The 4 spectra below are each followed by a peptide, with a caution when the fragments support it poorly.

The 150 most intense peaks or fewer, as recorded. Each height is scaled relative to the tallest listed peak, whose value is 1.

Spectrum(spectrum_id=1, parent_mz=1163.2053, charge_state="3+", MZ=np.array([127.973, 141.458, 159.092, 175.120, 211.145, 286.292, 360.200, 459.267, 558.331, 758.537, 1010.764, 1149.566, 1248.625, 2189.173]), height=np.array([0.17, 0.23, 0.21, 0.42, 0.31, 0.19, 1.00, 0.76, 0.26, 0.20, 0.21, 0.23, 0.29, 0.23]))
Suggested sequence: GKYDDNFPLVVWQTGSGTQSNM(+15.99)NMNEVVANR
Certainty: speculative
Next best: GKYDDNFPLVVWQTGSGTQSNMNM(+15.99)NEVVANR (speculative)
The fragments leave the site open.
Fragment ions for the leading candidate: 159.092 imm W | 175.120 y1 | 211.145 int PL | 360.200 y3 | 459.267 y4 | 558.331 y5 | 1149.566 b10 | 1248.625 b11

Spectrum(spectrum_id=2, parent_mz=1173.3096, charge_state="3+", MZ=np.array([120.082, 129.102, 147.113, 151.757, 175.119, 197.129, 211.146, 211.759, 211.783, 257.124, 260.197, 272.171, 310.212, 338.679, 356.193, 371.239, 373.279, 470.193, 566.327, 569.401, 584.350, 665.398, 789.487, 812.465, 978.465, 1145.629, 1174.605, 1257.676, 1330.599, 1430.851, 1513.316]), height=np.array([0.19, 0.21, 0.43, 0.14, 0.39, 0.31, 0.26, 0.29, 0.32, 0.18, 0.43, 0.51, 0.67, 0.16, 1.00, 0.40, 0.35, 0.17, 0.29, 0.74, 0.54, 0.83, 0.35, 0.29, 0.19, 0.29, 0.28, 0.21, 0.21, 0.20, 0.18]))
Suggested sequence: QAGVPIVPGSQGIIENVEEAVSLANEIGYPIIIK
Certainty: tentative
Fragment ions: 129.102 y1-H2O | 147.113 y1 | 257.124 b3 | 260.197 y2 | 310.212 int VPI | 356.193 b4 | 373.279 y3 | 566.327 b6 | 665.398 b7

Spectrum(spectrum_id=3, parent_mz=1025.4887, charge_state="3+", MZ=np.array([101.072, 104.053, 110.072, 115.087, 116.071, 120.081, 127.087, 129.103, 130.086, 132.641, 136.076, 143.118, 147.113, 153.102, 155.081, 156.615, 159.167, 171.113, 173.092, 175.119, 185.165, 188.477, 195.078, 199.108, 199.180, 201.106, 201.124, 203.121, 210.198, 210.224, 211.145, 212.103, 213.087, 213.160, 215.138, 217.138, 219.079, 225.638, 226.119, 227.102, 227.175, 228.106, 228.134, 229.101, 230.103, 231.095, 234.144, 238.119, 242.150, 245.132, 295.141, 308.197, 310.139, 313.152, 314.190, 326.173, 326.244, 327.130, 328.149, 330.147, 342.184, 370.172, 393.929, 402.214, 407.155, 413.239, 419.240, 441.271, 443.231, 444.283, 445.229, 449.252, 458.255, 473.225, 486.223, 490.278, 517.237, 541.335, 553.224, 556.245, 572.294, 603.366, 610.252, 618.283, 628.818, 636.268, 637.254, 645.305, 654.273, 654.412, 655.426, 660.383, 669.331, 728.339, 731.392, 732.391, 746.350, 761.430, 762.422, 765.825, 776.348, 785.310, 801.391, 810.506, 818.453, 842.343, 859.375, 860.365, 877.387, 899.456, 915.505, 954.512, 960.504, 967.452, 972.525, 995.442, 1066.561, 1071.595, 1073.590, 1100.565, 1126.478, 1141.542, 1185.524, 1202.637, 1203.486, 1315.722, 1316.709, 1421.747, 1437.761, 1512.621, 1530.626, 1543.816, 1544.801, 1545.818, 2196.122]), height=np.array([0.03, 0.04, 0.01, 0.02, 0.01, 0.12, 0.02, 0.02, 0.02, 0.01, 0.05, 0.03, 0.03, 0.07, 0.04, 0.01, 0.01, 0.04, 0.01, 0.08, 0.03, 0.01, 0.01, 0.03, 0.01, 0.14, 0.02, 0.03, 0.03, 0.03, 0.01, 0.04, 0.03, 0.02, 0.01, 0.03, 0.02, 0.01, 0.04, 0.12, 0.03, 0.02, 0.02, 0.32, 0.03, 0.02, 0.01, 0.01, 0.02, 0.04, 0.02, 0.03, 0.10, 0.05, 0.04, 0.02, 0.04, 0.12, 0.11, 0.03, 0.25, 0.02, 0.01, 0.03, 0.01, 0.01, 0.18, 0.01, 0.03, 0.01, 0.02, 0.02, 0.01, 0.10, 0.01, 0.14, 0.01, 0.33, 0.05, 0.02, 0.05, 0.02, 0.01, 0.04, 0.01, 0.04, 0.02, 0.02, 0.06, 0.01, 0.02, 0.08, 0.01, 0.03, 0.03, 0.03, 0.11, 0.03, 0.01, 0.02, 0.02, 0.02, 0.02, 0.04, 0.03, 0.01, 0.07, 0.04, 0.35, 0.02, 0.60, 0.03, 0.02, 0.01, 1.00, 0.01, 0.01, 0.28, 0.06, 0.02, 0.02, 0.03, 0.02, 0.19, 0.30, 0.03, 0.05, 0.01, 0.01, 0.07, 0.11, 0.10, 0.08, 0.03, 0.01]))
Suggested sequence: TPQSGFQMPDDPETPMIMVGPGTGIAPFR
Certainty: good
Next best: TPQSGFQMPNDPETPMIMVGPGTGIAPFR as its M+1 isotope (speculative)
More than one sequence is compatible with the scan.
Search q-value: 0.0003
Order not shown by the fragments: T1-P2, Q3-F6, P9-T14, P15-M16, P27-F28
Fragment ions for the leading candidate: 101.072 imm Q | 104.053 imm M | 120.081 imm F | 127.087 int GP-CO | 155.081 int GP | 171.113 a2 | 175.119 y1 | 199.108 b2 | 201.106 int MP-CO | 212.103 int GPG | 213.087 int PD | 217.138 int MI-CO | 226.119 int PQ | 227.102 int PE | 228.106 int PE iso1 | 229.101 int MP | 230.103 int MP iso1 | 231.095 int ET | 242.150 int GIA | 245.132 int MI | 295.141 int PQS-H2O | 310.139 b3-NH3 | 313.152 int PQS | 328.149 int PET | 330.147 int TPM | 342.184 int PMI | 370.172 int PQSG | 402.214 y3-NH3 | 419.240 y3 | 443.231 int TPMI | 449.252 y9-H2O 2+ | 458.255 y9 2+ | 473.225 int PMIM | 490.278 y4 | 556.245 int PETPM | 572.294 int PMIMV | 603.366 y5 | 618.283 b6 | 660.383 y6 | 669.331 int PETPMI | 728.339 b7-H2O | 746.350 b7 | 761.430 y7 | 818.453 y8 | 859.375 b8-H2O | 860.365 b8-NH3 | 877.387 b8 | 915.505 y9 | 954.512 y10-H2O | 972.525 y10 | 1071.595 y11 | 1202.637 y12 | 1315.722 y13 | 1543.816 y15

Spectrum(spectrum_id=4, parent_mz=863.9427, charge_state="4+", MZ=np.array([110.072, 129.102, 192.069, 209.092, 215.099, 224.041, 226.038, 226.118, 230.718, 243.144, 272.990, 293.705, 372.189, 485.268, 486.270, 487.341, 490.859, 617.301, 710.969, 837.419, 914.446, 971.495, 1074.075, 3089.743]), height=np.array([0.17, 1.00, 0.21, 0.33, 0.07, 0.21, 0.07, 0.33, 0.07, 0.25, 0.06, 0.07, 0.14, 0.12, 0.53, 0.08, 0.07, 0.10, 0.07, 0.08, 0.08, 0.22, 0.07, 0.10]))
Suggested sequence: NKELAESGIHFIGTGVSGGEEGALKGPSIMPGGQK
Certainty: tentative
Fragment ions: 110.072 imm H | 129.102 y1-H2O | 226.118 b2-NH3 | 243.144 b2 | 372.189 b3 | 485.268 b4 | 486.270 y5 | 617.301 y6 | 971.495 y10

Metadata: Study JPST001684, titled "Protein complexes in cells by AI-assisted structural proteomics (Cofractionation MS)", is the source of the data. Taxonomy: Bacillus subtilis subsp. subtilis str. 168. The digestion used trypsin. The measurements were made on Q Exactive.